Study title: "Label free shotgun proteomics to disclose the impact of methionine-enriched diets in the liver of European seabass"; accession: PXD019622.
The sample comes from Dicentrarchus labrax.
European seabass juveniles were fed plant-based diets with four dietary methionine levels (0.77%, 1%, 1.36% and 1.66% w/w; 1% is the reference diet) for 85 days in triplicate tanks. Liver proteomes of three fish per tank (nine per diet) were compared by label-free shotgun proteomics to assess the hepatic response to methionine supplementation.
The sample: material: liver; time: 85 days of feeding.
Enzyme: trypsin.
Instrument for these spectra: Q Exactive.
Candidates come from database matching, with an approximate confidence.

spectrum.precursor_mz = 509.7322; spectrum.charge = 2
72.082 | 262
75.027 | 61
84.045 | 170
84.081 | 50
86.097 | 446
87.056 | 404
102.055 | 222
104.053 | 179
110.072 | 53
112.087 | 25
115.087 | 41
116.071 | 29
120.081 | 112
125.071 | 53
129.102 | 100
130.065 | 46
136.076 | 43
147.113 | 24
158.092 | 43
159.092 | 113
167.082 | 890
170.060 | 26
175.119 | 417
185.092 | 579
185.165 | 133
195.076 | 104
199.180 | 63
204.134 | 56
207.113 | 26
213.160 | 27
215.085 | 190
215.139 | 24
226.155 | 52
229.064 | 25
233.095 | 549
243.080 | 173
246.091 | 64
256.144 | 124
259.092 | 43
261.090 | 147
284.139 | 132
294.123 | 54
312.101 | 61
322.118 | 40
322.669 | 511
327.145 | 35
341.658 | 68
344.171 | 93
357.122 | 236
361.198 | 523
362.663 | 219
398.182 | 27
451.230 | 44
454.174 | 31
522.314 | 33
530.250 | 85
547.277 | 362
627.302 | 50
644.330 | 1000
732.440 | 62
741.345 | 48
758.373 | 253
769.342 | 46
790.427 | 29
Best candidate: EMNPWWR
Assignment confidence: very high, 99%
Modifications: none | Molecular formula: C47H63N13O11S | Calculated mass: 1017.4491 Da | Mass error: +0.8 ppm | Neutral mass: 1017.450 Da
Peak labels:
y4	644.33
a2	233.10
y2	361.20
y4++	322.67
y1	175.12
imm(N)	87.06
y3	547.28
y5	758.37
b3-H2O	357.12
a1	102.06
imm(M)	104.05
b2-H2O	243.08
imm(E-H2O)	84.05
b2	261.09
int PW	284.14
int PW-CO	256.14
imm(W)	159.09
y2-NH3	344.17
y3-NH3	530.25
int MN	246.09
y4-NH3	627.30
y5-NH3	741.35
y1-NH3	158.09
b4-H2O	454.17
int NPW	398.18
imm(R-NH3)	112.09